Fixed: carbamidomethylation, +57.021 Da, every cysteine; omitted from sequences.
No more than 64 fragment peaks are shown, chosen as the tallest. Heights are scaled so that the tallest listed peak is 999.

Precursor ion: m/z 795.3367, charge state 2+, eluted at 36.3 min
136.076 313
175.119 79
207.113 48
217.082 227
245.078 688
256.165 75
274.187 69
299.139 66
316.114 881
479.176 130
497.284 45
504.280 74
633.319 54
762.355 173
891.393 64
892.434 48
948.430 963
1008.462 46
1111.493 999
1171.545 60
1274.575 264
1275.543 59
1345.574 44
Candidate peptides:
#1 DEAYYGEEETEVR (confident, 99%)
PTMs: none; Error: +3.7 ppm; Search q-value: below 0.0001; Taxon: Brucella abortus; Residues whose order the peaks leave open: D1-E2, T10-E11
Explained peaks: 175.119 = y_1; 274.187 = y_2; 504.280 = y_4; 633.319 = y_5; 762.355 = y_6; 891.393 = y_7; 948.430 = y_8; 1111.493 = y_9; 1274.575 = y_10; 1345.574 = y_11; 245.078 = b_2; 316.114 = b_3; 479.176 = b_4; 217.082 = a_2; 136.076 = Imm-Y

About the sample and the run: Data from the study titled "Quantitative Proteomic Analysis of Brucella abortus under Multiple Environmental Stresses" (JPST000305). Source species: Brucella abortus. Sample details: strain: 104-M; material: cells. Digestion: trypsin. Measurements were performed with Q Exactive as the instrument.